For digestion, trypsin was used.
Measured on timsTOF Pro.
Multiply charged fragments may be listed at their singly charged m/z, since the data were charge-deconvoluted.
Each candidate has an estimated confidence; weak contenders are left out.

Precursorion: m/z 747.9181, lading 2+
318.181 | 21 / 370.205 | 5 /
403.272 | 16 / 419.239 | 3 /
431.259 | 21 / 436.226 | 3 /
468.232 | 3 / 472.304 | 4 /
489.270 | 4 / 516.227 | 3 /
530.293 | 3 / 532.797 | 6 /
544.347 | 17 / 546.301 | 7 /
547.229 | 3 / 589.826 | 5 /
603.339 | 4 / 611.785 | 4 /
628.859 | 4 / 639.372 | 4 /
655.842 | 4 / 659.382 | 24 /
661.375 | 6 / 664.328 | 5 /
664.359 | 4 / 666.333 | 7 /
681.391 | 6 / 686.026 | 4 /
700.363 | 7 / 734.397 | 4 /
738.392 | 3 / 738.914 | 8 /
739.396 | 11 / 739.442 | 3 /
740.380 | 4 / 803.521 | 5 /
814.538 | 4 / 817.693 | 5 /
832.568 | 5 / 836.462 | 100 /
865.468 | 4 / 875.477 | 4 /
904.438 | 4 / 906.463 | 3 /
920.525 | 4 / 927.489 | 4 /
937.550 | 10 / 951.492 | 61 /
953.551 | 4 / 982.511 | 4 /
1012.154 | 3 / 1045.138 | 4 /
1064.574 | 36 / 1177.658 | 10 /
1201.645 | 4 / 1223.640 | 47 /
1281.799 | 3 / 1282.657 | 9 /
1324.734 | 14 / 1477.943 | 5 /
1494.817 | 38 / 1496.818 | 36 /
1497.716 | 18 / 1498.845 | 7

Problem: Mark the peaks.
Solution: b3 = 318.181, y2 = 370.205, a4 = 403.272, b4 = 431.259, internal FIID = 489.270, y9 2+ = 532.797, b5 = 544.347, b6 = 659.382, b12-H2O 2+ = 661.375, internal PNGVVK[hydroxyisobutyryl] = 681.391, parent-H2O 2+ = 738.914, y6 = 739.396, y7 = 836.462, b9 = 927.489, y8 = 951.492, y9 = 1064.574, y10 = 1177.658, y11 = 1324.734

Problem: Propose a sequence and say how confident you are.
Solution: GLFIIDPNGVVK[hydroxyisobutyryl]H (prob. 0.90)

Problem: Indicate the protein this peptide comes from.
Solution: Thioredoxin-dependent peroxide reductase, mitochondrial (Prdx3, P20108), residues 186 to 198 (shared; other genes: 1).

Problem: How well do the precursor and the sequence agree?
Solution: theoretical_mz=747.9194; error=-1.7 ppm.